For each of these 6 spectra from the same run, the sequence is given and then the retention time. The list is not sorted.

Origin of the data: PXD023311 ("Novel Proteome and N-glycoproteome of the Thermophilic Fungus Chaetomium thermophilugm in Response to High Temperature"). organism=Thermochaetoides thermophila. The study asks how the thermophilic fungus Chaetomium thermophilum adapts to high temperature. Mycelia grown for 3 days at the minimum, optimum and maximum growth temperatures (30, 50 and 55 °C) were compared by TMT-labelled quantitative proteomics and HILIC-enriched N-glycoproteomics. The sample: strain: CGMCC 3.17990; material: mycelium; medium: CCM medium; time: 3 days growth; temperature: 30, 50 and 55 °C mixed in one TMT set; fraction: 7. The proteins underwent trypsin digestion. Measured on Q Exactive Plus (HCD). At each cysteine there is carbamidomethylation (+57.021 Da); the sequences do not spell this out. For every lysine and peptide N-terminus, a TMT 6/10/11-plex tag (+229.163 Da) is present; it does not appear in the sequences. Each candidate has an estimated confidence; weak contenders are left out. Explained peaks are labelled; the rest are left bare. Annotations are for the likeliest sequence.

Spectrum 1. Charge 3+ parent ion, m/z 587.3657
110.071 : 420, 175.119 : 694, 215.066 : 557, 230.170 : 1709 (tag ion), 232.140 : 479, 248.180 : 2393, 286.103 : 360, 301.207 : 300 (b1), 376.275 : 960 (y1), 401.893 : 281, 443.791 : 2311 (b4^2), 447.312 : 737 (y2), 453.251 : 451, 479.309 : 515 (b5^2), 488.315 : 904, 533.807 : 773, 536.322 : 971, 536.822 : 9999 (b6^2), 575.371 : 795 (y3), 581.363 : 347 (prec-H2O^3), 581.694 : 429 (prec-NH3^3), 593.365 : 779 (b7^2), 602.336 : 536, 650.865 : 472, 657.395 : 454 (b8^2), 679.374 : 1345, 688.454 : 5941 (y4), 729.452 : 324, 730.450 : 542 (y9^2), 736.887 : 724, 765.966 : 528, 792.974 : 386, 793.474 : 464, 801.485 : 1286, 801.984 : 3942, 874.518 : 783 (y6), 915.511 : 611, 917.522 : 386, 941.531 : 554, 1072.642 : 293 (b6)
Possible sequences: {"ALKDAN[Deamidated]LQAK": "near certain"}
RT (min): 16.1

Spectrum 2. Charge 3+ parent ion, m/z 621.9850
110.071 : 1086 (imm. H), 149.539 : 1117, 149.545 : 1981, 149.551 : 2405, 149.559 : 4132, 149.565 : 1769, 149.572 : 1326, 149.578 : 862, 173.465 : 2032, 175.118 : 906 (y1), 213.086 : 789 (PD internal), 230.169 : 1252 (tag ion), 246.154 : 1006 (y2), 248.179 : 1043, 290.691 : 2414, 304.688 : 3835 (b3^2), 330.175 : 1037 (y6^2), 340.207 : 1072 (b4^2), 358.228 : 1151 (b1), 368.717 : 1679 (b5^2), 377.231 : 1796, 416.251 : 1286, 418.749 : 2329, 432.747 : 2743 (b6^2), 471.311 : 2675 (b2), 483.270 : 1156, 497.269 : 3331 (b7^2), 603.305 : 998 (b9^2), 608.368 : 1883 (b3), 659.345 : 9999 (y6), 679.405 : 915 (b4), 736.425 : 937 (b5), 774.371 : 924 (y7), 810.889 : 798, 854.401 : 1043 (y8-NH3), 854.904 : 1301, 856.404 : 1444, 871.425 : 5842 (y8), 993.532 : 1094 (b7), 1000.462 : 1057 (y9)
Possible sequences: {"QLHAGQEPDPTTNAR": "near certain"}
RT (min): 8.9

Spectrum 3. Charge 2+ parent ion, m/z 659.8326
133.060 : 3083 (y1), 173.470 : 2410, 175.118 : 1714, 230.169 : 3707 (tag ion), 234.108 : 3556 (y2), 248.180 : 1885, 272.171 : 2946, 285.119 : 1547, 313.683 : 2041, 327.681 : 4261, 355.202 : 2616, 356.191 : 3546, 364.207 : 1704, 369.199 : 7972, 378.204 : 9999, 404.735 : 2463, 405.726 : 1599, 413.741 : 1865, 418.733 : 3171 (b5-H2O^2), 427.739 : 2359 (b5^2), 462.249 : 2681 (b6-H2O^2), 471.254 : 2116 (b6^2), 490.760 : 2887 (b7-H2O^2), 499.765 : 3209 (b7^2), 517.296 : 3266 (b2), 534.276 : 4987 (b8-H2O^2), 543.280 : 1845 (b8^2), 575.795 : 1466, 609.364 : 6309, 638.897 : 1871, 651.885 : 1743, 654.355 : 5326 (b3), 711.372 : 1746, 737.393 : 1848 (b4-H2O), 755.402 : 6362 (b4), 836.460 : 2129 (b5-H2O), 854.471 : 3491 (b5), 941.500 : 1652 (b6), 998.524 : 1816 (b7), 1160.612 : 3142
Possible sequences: {"WTHTVSGSTN": "near certain"}
RT (min): 13.1

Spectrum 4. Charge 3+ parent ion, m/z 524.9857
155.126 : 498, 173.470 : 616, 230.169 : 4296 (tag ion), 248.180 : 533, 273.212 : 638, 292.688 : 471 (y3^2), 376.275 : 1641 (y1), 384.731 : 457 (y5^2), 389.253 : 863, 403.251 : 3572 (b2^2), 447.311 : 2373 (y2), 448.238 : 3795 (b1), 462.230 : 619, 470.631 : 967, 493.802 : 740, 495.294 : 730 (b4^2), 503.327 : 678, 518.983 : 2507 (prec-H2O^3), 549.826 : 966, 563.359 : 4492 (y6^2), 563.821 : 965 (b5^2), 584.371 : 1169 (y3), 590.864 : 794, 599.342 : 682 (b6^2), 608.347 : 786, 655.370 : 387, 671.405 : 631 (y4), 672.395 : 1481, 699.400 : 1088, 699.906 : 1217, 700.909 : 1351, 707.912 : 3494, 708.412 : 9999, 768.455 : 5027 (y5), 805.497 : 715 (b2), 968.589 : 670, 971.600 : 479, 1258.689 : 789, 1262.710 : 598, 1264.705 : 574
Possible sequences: {"W[Dioxidation]KPSHAK": "very likely"}
RT (min): 7.3

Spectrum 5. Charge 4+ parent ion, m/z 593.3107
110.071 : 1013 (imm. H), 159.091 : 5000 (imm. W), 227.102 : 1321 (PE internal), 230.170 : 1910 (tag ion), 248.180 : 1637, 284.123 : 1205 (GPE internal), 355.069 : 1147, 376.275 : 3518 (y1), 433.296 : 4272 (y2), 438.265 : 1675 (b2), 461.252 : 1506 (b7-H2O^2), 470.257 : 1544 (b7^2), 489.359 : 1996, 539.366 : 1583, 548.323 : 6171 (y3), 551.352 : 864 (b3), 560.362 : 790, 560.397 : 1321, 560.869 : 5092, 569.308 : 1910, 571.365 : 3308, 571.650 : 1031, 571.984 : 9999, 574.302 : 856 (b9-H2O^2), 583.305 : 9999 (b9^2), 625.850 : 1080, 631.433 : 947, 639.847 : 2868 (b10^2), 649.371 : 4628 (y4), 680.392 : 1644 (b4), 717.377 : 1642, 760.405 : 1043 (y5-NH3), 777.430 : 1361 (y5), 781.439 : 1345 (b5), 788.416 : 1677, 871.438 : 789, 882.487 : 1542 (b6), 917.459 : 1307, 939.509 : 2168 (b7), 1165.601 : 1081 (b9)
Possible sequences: {"AHIETTGPEIWEQTN[Deamidated]GK": "near certain"}
RT (min): 20.5

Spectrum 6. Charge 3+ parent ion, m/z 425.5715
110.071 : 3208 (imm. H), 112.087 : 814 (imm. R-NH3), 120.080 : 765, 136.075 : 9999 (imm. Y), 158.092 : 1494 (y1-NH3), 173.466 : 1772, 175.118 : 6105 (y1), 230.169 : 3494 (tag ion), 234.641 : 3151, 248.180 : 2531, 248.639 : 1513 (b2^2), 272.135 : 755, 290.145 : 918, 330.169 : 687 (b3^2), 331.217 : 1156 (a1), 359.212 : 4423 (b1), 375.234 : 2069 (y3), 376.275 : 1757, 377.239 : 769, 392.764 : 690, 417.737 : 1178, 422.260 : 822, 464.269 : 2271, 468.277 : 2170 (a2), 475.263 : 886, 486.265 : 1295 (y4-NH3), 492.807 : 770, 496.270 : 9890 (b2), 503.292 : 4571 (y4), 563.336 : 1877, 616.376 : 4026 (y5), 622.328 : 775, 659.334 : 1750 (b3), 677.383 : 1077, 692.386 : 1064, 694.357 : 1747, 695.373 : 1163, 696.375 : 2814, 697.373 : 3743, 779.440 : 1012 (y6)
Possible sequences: {"EHYLQSIR": "near certain"}
RT (min): 13.4